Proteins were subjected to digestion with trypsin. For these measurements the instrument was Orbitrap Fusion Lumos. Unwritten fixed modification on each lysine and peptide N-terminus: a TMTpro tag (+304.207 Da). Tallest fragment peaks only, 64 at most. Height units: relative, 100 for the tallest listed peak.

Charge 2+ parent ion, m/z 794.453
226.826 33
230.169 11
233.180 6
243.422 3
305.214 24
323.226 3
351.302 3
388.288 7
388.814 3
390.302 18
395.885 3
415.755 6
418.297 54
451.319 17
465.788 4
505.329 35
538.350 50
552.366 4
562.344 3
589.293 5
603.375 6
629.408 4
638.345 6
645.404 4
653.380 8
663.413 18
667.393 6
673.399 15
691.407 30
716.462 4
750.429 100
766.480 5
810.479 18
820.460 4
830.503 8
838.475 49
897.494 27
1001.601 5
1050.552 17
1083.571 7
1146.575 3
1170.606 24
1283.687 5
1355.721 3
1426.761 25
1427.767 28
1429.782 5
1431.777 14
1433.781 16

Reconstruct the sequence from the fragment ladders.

In neutral form, the 2+ precursor at m/z 794.453 has a mass of 1586.891 Da.

The y series goes from the C-terminus, and its starting value is water plus a proton (19.018):
y1 451.319: +432.301 = K(+304.21)
y2 538.350: +87.031 = S
y3 653.380: +115.030 = D
y4 750.429: +97.049 = P
y5 897.494: +147.065 = F
y6 1083.571: +186.077 = W
y7 1170.606: +87.035 = S
MH+ - last y ion: 417.29 = L/I with the terminal +304.21

b-ion series, N-terminus onward, starting at 1.007 (a proton):
b1 418.297: +417.290 = L/I with the terminal +304.21
b2 505.329: +87.032 = S
b3 691.407: +186.078 = W
b4 838.475: +147.068 = F
b6 1050.552: +212.077 = a gap (could be D + P, in either order)
Step from the last b ion to MH+ less water: 519.34 = a gap (could be K(+304.21) + S, in either order)

The matching peptide is ISWFPDSK; 1586.895 Da is its calculated mass. The steps do not tell L from I, so the letters chosen there are not shown by the ladders.

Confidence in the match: 99%
Assignments: 305.214 whole tag; 390.302 a1; 418.297 b1; 451.319 y1; 505.329 b2; 538.350 y2; 653.380 y3; 663.413 a3; 673.399 b3-H2O; 691.407 b3; 750.429 y4; 810.479 a4; 820.460 b4-H2O; 838.475 b4; 897.494 y5; 1050.552 b6; 1083.571 y6; 1170.606 y7